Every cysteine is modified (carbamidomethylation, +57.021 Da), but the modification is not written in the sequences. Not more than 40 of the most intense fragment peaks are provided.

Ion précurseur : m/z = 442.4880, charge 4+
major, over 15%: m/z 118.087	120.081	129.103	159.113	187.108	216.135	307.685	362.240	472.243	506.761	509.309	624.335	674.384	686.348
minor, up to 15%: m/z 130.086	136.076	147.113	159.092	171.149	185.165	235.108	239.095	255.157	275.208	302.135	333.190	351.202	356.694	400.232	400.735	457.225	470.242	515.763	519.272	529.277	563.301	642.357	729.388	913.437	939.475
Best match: RKDEISVDSLDFSKK - 0.99
Modifications: none
Share of listed intensity explained: 58%
Bond coverage: 12 of 14
Identified fragments:
147.113  y1
275.208  y2
362.240  y3
509.309  y4
255.157  y4^2+
624.335  y5
939.475  y8
470.242  y8^2+
400.232  b3
529.277  b4
642.357  b5
729.388  b6
472.243  b8^2+
515.763  b9^2+
129.103  y1-H2O
130.086  y1-NH3
506.761  b9-H2O^2+
159.113  int. SV-CO
187.108  int. SV
216.135  int. SK
235.108  int. FS
302.135  int. SVD
120.081  imm F

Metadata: Sample species: Homo sapiens. Protein cleavage by trypsin. MS2 fragmentation method: HCD.